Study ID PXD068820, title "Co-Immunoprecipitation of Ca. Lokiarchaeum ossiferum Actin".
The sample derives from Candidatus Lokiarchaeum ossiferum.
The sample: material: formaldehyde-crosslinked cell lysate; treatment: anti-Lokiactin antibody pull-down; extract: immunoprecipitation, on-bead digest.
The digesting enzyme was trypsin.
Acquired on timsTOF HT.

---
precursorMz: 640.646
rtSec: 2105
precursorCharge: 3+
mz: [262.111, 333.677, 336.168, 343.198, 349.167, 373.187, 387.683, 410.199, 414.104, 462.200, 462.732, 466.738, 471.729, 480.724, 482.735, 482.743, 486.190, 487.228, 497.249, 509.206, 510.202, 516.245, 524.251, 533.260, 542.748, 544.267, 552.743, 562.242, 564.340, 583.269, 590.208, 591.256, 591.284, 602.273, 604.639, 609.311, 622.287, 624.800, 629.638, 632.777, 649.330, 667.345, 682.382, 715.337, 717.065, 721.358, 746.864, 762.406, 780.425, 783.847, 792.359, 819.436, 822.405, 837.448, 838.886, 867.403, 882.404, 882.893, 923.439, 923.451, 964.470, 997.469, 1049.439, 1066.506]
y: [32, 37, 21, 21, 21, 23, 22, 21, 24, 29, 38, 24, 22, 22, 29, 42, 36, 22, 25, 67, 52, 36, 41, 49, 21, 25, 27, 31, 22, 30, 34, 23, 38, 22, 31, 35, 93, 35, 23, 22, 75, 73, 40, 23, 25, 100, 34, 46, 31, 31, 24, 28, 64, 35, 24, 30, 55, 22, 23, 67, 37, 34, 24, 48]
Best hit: LHSVETLGC(+57.02)TTVIC(+57.02)SDK
Probability correct: 99%
Modifications: carbamidomethylation on C9 and carbamidomethylation on C14; Theoretical neutral mass: 1918.9128 Da; Explained intensity: 37%; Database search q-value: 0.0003; Protein match: Potassium-transporting ATPase ATP-binding subunit (NEF87_001576, A0ABY6HPD0); Protein positions: 345-361
Peak assignments:
349.167,y3
509.206,y4
622.287,y5
721.358,y6
822.405,y7
923.451,y8
667.345,b6
780.425,b7
837.448,b8
997.469,b9
562.242,y10-NH3++
649.330,b6-H2O
762.406,b7-H2O
819.436,b8-H2O
591.284,b11-H2O++
462.200,int(C(+57.02)TTV)